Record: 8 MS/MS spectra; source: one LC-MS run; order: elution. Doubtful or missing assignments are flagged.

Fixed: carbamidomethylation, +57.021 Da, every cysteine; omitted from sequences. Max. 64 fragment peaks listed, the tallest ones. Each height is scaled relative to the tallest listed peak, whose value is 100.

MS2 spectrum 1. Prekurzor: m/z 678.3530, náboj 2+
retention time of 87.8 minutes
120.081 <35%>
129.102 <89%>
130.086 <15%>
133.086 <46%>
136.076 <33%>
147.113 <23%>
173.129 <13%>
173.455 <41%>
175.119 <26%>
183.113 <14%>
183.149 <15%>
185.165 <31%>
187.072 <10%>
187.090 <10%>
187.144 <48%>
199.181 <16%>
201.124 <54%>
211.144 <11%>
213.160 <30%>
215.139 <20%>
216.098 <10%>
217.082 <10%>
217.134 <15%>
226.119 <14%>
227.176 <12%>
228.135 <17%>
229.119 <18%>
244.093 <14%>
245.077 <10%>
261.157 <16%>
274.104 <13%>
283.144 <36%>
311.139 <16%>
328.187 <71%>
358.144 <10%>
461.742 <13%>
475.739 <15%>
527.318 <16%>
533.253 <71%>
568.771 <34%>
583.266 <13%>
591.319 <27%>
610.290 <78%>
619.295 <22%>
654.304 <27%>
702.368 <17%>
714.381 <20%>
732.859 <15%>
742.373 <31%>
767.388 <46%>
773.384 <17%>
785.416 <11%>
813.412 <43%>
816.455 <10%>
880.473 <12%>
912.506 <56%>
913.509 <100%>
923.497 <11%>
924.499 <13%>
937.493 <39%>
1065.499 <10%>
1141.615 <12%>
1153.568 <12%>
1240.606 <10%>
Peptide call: ISSEGILAFCTR selected as M+2, 0.99
Modifications: only the fixed ones; Theoretical neutral mass: 1352.6758 Da; Order not fixed by the main ion series: S3-E4, F9-T11
Fragment annotation: 120.081 [imm(F)], 173.129 [a2], 175.119 [y1], 183.113 [b2-H2O], 201.124 [b2], 274.104 [int(SEG)], 568.771 [y10-NH3 2+], 583.266 [y4], 654.304 [y5], 767.388 [y6], 880.473 [y7], 937.493 [y8], 1153.568 [y10], 1240.606 [y11]

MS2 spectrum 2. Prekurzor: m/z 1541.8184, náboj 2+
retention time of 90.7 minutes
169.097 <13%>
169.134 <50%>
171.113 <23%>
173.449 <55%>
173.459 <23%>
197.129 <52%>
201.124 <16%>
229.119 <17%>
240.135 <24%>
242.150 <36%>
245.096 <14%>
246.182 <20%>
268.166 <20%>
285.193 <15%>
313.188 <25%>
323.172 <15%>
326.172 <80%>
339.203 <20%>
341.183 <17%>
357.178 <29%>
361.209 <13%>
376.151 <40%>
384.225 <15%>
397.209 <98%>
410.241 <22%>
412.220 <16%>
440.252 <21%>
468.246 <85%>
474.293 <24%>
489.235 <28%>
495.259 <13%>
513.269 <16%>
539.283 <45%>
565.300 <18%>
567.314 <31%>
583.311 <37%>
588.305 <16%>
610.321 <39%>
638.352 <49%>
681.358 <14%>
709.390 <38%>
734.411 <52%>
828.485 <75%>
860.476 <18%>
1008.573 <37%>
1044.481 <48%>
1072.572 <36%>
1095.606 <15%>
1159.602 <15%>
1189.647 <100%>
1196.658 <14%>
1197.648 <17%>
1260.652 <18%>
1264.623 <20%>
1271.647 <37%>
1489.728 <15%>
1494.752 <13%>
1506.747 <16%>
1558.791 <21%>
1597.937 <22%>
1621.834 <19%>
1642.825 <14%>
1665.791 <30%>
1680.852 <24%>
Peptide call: VAAAPVEAAPAATATTGGTTITSPM(ox)PGSILDVK, 0.90
Modifications: oxidation on M25; Theoretical neutral mass: 3081.5904 Da; Order not fixed by the main ion series: V1-A2, V6-E7, A9-I21, P24-M25, P26-I29, V32-K33
Fragment annotation: 171.113 [b2], 240.135 [int(AAP)], 242.150 [b3], 246.182 [y2], 268.166 [int(APV)], 285.193 [a4], 313.188 [b4], 326.172 [int(PVE)], 339.203 [int(AAPV)], 341.183 [int(PAAT)], 361.209 [y3], 397.209 [int(APVE)], 410.241 [b5], 412.220 [int(PAATA)], 468.246 [int(PVEAA)], 474.293 [y4], 513.269 [int(PAATAT)], 565.300 [int(PVEAAP)], 583.311 [int(PGSILD)], 638.352 [b7], 709.390 [b8], 828.485 [y8], 1008.573 [y10-CH4SO], 1072.572 [y10], 1095.606 [y11-CH4SO], 1159.602 [y11], 1196.658 [y12-CH4SO], 1260.652 [y12]

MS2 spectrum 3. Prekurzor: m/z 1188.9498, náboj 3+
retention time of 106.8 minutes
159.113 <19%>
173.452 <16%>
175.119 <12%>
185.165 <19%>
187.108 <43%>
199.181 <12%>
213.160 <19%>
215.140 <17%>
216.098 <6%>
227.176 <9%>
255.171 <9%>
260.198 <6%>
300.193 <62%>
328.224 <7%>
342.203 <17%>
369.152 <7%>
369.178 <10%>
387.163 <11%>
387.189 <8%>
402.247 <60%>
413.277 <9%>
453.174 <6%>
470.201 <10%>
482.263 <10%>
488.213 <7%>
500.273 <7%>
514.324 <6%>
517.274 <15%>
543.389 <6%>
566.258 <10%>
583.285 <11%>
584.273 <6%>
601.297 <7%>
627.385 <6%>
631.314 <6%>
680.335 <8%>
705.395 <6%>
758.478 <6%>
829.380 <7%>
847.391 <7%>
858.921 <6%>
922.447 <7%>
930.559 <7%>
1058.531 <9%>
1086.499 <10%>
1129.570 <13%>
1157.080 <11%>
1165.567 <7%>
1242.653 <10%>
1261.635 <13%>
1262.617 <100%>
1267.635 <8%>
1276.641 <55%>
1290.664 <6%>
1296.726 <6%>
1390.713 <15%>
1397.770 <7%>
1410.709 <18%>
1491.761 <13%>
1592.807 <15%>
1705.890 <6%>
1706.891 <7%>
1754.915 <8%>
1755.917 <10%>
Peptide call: SVIITGNNTIPTSTIMSELTTKPGSVQNYN(deam)NLR, 0.95
Modifications: deamidation on N30; Theoretical neutral mass: 3563.8141 Da; Order not fixed by the main ion series: S1-V2, G6-I10, P11-E18, G24-V26, Q27-N28, N31-L32
Fragment annotation: 159.113 [a2], 175.119 [y1], 185.165 [int(VI-CO)], 187.108 [b2], 199.181 [int(II-CO)], 213.160 [int(VI)], 215.140 [int(IT)], 216.098 [int(NT)], 227.176 [int(II)], 300.193 [b3], 328.224 [int(IIT)], 387.163 [int(TGNN)], 387.189 [int(PTST)], 402.247 [y3], 413.277 [b4], 500.273 [int(PTSTI)], 514.324 [b5], 517.274 [y4], 583.285 [y10 2+], 631.314 [int(PTSTIM)], 680.335 [y5], 922.447 [y7], 1165.567 [y10], 1262.617 [y11], 1267.635 [y23-H2O 2+], 1276.641 [y23 2+], 1390.713 [y12], 1491.761 [y13], 1592.807 [y14], 1705.890 [y15], 1706.891 [y15 M+1]

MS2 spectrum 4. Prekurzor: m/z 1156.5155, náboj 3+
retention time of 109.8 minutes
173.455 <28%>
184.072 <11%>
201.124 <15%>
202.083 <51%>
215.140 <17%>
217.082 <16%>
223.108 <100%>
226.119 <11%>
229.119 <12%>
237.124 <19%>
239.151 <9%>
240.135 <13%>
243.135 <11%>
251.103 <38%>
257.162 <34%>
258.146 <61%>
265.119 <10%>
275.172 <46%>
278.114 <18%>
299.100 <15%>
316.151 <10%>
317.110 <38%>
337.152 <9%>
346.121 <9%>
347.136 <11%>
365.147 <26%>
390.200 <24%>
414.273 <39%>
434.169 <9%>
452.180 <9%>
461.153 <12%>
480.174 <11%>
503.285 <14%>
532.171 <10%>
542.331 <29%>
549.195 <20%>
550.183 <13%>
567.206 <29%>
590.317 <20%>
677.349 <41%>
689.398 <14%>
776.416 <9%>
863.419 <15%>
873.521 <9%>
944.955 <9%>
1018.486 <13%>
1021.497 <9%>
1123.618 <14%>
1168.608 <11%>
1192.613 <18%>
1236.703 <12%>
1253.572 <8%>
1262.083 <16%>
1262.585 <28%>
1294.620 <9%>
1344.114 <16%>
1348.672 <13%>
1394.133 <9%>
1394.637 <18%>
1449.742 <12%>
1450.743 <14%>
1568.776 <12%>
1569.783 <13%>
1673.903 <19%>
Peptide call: SYNSDITYGTNSEFGFDYLRDN(deam)MVSSLDQK, 0.30 or SYNSDITYGTN(deam)SEFGFDYLRDNMVSSLDQK, 0.10
Too few site-determining ions to place the modification firmly.
Fragment annotation for the leading candidate: 184.072 [int(NS-H2O)], 201.124 [int(SL)], 202.083 [int(NS)], 215.140 [int(IT)], 217.082 [int(SE)], 223.108 [a2], 229.119 [int(DI)], 237.124 [int(TY-CO)], 251.103 [b2], 257.162 [y2-H2O], 258.146 [y2-NH3], 265.119 [int(TY)], 275.172 [y2], 278.114 [int(YN)], 299.100 [int(NSD-H2O)], 316.151 [int(SDI)], 317.110 [int(NSD)], 337.152 [a3], 347.136 [b3-H2O], 365.147 [b3], 390.200 [y3], 434.169 [b4-H2O], 452.180 [b4], 480.174 [int(YNSD)], 503.285 [y4], 549.195 [b5-H2O], 550.183 [b5-NH3], 567.206 [b5], 590.317 [y5], 677.349 [y6], 776.416 [y7], 944.955 [y16 2+], 1018.486 [y17 2+], 1253.572 [y22-H2O 2+], 1262.585 [y22 2+], 1344.114 [y23 2+], 1394.637 [y24 2+]

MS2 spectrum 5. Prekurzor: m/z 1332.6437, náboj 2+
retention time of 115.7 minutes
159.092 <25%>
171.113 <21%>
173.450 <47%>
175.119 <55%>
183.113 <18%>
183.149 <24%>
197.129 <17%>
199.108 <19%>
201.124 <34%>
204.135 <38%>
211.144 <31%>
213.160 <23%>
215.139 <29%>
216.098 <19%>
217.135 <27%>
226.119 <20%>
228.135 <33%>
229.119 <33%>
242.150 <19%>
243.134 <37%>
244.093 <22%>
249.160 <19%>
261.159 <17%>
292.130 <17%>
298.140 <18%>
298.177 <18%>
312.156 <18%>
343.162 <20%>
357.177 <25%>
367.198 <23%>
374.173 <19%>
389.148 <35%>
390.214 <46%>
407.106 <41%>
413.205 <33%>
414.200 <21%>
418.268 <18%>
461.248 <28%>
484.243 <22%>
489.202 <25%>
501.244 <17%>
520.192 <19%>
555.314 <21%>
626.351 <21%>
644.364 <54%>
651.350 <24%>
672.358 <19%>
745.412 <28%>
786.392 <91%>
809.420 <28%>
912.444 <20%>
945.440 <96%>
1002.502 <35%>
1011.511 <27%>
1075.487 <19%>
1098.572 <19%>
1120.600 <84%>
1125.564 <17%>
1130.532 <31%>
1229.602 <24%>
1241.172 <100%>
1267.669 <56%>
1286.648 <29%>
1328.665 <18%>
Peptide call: no confident match

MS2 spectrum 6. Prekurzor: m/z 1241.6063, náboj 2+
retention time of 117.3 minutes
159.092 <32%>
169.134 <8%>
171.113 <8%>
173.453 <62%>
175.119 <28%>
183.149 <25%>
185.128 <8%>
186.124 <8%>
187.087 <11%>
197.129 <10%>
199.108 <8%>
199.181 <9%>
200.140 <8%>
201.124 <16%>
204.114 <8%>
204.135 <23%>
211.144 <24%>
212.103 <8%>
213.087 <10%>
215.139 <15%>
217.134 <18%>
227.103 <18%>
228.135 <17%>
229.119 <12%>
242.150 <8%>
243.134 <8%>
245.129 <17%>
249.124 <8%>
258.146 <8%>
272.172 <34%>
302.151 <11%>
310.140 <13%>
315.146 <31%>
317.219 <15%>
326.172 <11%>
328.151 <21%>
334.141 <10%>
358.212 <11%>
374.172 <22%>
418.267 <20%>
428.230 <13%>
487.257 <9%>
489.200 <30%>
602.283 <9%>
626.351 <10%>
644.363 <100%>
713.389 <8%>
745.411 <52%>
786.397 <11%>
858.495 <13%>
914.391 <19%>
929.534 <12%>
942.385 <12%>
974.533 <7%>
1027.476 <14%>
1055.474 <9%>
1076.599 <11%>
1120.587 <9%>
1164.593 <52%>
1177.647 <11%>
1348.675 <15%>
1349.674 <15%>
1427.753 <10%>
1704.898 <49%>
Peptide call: LPFEDAN(-nh3)DGISYTFAITPETLGK, 0.70
Fragment annotation: 183.149 [a2], 186.124 [y2-H2O], 204.135 [y2], 211.144 [b2], 258.146 [int(GIS)], 310.140 [int(TPE-H2O)], 317.219 [y3], 328.151 [int(TPE)], 358.212 [b3], 374.172 [int(PFE)], 418.267 [y4], 487.257 [b4], 489.200 [int(PFED)], 602.283 [b5], 626.351 [y6-H2O], 644.363 [y6], 745.411 [y7], 858.495 [y8], 914.391 [a9], 929.534 [y9], 942.385 [b9], 1027.476 [a10], 1055.474 [b10], 1076.599 [y10], 1177.647 [y11], 1427.753 [y13]

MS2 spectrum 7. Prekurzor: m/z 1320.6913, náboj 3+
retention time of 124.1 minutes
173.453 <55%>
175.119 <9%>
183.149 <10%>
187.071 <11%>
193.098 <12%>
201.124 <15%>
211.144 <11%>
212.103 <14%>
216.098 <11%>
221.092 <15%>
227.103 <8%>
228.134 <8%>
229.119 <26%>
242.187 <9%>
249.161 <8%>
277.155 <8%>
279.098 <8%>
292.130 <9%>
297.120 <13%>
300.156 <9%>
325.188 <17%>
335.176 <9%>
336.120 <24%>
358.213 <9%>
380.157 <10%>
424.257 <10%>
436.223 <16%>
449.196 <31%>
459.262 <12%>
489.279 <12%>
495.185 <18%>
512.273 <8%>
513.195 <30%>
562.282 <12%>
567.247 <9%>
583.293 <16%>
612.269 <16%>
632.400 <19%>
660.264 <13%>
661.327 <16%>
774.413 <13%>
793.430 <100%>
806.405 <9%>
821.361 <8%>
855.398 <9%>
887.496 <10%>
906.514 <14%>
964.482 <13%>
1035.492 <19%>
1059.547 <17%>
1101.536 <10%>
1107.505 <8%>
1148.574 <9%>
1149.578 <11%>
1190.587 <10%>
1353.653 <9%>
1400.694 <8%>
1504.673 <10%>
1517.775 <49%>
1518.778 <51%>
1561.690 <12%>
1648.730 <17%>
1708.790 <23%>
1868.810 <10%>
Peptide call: QAATKAKPVILEPVFKVEVTTPEEYMGDIIGDLNSR selected as M+1, 0.70 or Q(deam)AATKAKPVILEPVFKVEVTTPEEYMGDIIGDLNSR, 0.15
The 1 Da shift has two readings: isotope or deamidation.
Fragment annotation for the leading candidate: 175.119 [y1], 489.279 [y4], 661.327 [y6], 774.413 [y7], 887.496 [y8], 1059.547 [y10], 1190.587 [y11], 1353.653 [y12], 1708.790 [y15]

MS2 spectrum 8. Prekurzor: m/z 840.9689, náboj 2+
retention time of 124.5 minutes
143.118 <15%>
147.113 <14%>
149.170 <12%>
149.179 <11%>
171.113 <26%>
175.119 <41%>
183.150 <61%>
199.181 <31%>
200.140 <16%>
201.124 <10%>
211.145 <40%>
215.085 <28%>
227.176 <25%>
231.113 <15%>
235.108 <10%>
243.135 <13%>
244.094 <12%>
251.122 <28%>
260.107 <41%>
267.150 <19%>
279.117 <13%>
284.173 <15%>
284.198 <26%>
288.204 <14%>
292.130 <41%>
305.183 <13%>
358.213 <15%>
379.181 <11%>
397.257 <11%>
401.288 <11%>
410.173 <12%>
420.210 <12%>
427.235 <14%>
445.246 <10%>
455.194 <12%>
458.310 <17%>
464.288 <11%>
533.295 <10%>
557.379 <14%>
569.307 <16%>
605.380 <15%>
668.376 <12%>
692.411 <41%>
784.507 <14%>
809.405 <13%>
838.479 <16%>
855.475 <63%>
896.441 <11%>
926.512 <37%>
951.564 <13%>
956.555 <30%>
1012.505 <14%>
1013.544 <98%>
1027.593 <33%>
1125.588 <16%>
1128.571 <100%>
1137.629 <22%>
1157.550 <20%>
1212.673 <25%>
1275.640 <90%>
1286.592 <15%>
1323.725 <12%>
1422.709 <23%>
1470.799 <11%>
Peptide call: PIFSVADLGIVGDLHK, 0.99
Modifications: none; Theoretical neutral mass: 1679.9247 Da; Order not fixed by the main ion series: P1-I2, A6-D7, G9-I10, G12-D13
Fragment annotation: 147.113 [y1], 183.150 [a2], 211.145 [b2], 284.173 [y2], 358.213 [b3], 397.257 [y3], 427.235 [b4-H2O], 445.246 [b4], 569.307 [y5], 668.376 [y6], 838.479 [y8], 951.564 [y9], 1137.629 [y11], 1323.725 [y13], 1470.799 [y14]

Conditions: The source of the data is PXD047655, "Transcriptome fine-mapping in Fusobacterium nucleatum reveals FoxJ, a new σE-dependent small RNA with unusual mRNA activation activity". Biological source: Fusobacterium nucleatum subsp. nucleatum ATCC 23726. Sample details: strain: ATCC 23726; material: cells; genome: NZ_CP028109.1. Digestion enzyme: trypsin. The peptide ions were fragmented by HCD; the mass spectrometer was Orbitrap Fusion.